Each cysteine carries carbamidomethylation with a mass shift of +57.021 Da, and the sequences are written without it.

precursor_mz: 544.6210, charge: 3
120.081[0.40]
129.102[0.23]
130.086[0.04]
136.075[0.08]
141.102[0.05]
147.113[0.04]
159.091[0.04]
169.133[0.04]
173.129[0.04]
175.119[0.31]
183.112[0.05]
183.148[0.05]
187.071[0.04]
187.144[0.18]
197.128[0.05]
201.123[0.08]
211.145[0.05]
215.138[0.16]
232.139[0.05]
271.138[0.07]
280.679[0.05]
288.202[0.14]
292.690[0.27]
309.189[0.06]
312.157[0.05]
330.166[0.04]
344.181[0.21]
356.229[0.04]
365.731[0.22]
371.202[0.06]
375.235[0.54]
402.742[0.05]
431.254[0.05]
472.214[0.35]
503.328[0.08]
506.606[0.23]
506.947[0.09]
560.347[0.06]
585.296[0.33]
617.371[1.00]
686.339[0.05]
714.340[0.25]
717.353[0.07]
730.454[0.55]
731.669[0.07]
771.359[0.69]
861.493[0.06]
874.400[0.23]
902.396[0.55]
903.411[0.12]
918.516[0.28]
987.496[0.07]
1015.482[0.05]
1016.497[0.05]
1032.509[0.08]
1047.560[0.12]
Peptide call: ARDEIEGMIK[GG]SIR 0.99
PTMs: a diglycine remnant of ubiquitin on K10
Elemental formula: C67H118N22O23S
Error: -3.0 ppm
Explained intensity: 66%
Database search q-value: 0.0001
From protein: Protein mono-ADP-ribosyltransferase PARP14 (Parp14, Q2EMV9)
Taxon: Mus musculus
Neutral mass: 1630.841 Da
Residues the ladder does not order: A1-E4
Peak annotations:
- 173.129: int(SI-CO)
- 175.119: y1
- 183.112: int(SI-H2O)
- 187.071: int(EG)
- 201.123: int(SI)
- 288.202: y2
- 309.189: y4++
- 356.229: int(IK[GG])
- 365.731: y5++
- 375.235: y3
- 431.254: y6++
- 472.214: b4
- 585.296: b5
- 617.371: y4
- 714.340: b6
- 730.454: y5
- 771.359: b7
- 861.493: y6
- 874.400: a8
- 902.396: b8
- 918.516: y7
- 987.496: a9
- 1015.482: b9
- 1047.560: y8

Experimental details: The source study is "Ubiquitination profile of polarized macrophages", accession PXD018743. Species of origin: Mus musculus. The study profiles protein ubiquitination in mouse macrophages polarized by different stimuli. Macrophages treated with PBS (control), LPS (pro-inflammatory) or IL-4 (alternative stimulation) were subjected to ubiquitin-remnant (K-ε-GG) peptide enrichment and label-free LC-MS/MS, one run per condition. Recorded for this sample: material: macrophages; treatment: interleukin-4; extract: K-ε-GG ubiquitin remnant peptide enrichment. The protease used was trypsin. Fragmentation by HCD; spectra measured on Q Exactive.